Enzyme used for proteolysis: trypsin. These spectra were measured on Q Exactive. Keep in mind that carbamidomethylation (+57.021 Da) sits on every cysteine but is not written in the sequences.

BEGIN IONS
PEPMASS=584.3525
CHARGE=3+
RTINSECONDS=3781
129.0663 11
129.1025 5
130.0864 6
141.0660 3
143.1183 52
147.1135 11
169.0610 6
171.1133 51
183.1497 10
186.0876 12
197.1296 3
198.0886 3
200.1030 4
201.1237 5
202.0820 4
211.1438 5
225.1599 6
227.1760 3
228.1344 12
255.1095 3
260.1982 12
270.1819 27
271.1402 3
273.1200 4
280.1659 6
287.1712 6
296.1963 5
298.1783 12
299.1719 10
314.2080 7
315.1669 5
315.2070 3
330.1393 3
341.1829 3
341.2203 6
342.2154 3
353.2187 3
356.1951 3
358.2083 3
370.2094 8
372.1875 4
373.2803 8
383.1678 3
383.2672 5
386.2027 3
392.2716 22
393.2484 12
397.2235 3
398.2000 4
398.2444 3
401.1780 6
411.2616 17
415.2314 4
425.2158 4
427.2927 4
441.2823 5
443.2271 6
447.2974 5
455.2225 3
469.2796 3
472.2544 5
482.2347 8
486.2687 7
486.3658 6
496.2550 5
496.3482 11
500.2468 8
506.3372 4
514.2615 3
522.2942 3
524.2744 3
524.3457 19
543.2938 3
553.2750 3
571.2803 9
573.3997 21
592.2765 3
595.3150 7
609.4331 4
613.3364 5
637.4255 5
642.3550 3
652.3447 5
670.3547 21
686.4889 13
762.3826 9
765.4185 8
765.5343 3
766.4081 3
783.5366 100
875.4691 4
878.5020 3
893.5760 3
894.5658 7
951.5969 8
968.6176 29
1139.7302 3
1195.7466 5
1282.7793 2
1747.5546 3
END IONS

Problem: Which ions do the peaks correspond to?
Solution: y1 +K at 147.1135, y2 +L at 260.1982, y3 +L at 373.2803, y4 +L at 486.3658, y5 +S at 573.3997, y6 +L at 686.4889, y7 +P at 783.5366, y7(2+) at 392.2716, y9 +GQ at 968.6176, y12 +GGI at 1195.7466, y13 +S at 1282.7793, b2 +AV at 171.1133, b3 +V at 270.1819, b4 +A at 341.2203, b5 +G at 398.2444, b6 +A at 469.2796, b8 +SG at 613.3364, b9 +G at 670.3547, y1-H2O at 129.1025, y1-NH3 at 130.0864, y7-H2O at 765.5343, y7-H2O(2+) at 383.2672, y8-NH3 at 894.5658, y8-H2O(2+) at 447.2974, y9-NH3 at 951.5969, b9-H2O at 652.3447, a2 at 143.1183, a6 at 441.2823, int. AG at 129.0663, int. PL-CO at 183.1497, int. GQ at 186.0876, int. AGA at 200.1030, int. LS at 201.1237, int. SGG at 202.0820, int. PL at 211.1438, int. LL at 227.1760, int. VAG at 228.1344, int. GASG at 273.1200, int. PLS-H2O at 280.1659, int. LSL-H2O at 296.1963, int. PLS at 298.1783, int. IGQ at 299.1719, int. LSL at 314.2080, int. SGGI at 315.1669, int. GIGQ at 356.1951, int. PLSL at 411.2616, int. LSLL at 427.2927, int. PLSLL at 524.3457

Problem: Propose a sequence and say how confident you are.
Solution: AVVAGASGGIGQPLSLLLK
Confidence: near certain
Other possibilities: none found

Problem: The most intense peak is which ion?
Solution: mz=783.5366; ion=y7; description=the last 7 residues (PLSLLLK), charge 1+

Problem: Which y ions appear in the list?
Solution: y1, y2, y3, y4, y5, y6, y7, y9, y12 and y13.

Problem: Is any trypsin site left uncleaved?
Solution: Zero missed sites.